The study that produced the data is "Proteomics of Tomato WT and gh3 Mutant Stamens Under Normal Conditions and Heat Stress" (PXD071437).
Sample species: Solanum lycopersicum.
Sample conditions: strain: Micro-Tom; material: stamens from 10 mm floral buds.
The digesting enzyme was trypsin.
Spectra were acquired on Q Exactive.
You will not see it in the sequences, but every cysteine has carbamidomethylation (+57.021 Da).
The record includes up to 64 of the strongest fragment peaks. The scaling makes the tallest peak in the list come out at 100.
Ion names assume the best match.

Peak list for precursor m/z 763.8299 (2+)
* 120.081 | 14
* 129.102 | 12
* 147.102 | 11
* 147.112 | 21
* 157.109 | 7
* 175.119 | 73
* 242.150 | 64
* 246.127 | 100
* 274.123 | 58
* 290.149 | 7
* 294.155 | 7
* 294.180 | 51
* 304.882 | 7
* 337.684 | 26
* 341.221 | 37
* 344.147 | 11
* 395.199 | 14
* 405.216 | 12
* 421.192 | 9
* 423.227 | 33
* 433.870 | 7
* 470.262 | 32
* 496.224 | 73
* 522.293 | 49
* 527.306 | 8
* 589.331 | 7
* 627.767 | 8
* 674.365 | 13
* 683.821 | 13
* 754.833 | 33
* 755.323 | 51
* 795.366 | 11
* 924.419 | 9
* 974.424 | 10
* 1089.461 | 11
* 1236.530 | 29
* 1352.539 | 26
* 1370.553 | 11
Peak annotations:
175.119	y1 +R
290.149	y2 +D
674.365	y5 +EVR
395.199	y6 2+ +D
496.224	y8 2+ +SD
683.821	y11 2+ +LFD
274.123	b2 +CL
421.192	b3 +F
1352.539	b11
157.109	y1-H2O
527.306	y4-H2O
974.424	y8-NH3
1089.461	y9-NH3
1236.530	y10-NH3
246.127	a2
754.833	parent-H2O 2+
755.323	parent-NH3 2+
344.147	int. DEV
120.081	F immonium
Candidate peptides: {"CLFDSDDEVRDR": 0.99}
Molecular formula: C61H95N19O25S; Monoisotopic mass: 1525.6467 Da; Explained intensity: 57%; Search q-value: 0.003; Protein match: Protein kinase domain-containing protein (A0A3Q7EUR6); Species: Solanum lycopersicum; Measured neutral mass: 1525.645 Da; Order not shown by the fragments: S5-D6, E8-R10